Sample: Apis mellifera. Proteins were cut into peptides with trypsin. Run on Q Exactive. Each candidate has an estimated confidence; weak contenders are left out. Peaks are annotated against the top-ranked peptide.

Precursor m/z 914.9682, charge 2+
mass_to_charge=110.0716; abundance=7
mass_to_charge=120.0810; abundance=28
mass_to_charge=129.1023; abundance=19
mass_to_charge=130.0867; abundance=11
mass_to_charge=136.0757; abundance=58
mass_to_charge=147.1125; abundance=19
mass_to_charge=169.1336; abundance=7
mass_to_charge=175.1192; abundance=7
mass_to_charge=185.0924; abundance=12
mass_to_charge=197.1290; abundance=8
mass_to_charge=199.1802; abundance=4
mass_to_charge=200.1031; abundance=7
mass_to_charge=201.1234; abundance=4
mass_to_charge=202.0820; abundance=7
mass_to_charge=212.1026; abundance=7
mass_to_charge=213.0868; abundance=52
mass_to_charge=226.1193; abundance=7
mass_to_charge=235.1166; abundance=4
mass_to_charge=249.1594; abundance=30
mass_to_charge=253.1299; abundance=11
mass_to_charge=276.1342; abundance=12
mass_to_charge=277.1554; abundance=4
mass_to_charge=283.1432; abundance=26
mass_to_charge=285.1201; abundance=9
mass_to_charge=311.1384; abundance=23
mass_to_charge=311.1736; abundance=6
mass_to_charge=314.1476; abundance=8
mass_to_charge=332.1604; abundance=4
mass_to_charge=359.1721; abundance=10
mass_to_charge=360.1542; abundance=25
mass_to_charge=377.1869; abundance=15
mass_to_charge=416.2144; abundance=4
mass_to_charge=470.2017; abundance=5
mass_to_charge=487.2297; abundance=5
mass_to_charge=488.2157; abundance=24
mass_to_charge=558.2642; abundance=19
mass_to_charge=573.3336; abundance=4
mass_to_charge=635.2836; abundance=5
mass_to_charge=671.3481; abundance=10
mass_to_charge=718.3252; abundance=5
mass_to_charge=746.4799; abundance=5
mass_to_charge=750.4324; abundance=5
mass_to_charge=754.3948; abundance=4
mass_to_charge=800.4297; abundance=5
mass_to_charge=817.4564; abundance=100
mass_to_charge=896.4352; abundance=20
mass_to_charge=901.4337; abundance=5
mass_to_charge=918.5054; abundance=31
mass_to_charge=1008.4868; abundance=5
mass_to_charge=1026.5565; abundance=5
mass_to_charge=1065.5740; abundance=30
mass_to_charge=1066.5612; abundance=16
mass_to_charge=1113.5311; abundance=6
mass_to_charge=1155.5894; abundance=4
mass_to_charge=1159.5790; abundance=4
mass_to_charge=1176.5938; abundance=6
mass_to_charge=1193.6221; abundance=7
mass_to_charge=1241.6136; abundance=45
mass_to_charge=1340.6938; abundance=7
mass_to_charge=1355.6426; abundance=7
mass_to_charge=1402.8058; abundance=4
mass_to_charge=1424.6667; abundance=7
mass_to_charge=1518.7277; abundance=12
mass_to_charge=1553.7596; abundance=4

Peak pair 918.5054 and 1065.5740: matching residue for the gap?
The match is phenylalanine (F): gap 147.0686, residue mass 147.0684.

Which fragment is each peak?
immonium F = 120.0810 | y1-H2O = 129.1023 | y1-NH3 = 130.0867 | immonium Y = 136.0757 | y1 = 147.1125 | a2 = 249.1594 | b2 = 277.1554 | NQA internal = 314.1476 | PFN internal = 359.1721 | PDF internal = 360.1542 | PFNQ internal = 487.2297 | PDFQ internal = 488.2157 | PFNQA internal = 558.2642 | y5 = 573.3336 | PDFQF internal = 635.2836 | PFNQAI internal = 671.3481 | y7-NH3 = 800.4297 | y7 = 817.4564 | y8 = 918.5054 | y9 = 1065.5740 | y10-NH3 = 1176.5938 | y10 = 1193.6221 | y11 = 1340.6938

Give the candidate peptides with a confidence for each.
  YLPDFQFTPFNQAIK (confident)

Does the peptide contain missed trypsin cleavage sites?
No site was missed.

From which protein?
GDP-L-fucose synthase (LOC552755, A0A7M7RBD6), residues 309 to 323.

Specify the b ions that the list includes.
b2.

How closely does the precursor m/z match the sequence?
The expected m/z is 914.9671, making the error +1.2 ppm.